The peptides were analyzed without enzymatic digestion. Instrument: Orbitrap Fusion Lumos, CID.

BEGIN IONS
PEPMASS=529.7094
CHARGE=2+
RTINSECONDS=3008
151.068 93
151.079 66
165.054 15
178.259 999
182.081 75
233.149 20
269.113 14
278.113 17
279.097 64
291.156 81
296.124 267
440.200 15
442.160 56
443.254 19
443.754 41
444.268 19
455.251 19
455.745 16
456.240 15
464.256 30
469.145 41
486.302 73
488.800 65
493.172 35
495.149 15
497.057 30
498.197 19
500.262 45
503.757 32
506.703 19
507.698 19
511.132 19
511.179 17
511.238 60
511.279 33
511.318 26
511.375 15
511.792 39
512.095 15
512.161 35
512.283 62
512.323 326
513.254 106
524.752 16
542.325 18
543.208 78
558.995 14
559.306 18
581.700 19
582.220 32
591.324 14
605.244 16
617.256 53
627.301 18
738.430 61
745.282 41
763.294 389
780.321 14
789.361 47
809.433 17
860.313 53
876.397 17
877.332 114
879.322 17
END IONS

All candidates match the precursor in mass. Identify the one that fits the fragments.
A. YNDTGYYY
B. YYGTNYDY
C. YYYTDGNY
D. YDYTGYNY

D, that is, YDYTGYNY. Series b and y, matched ions: 3 for A, 2 for B, 4 for C and 9 for D.

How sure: 99%
Fragment matches:
ion	m/z
b6	763.294
y2	296.124
b7	877.332
b4	543.208
y1	182.081
b2	279.097
b3	442.160
b7-NH3	860.313
y5	617.256
b6-H2O	745.282
b5-H2O	582.220
y4-H2O	498.197
y2-H2O	278.113
y6	780.321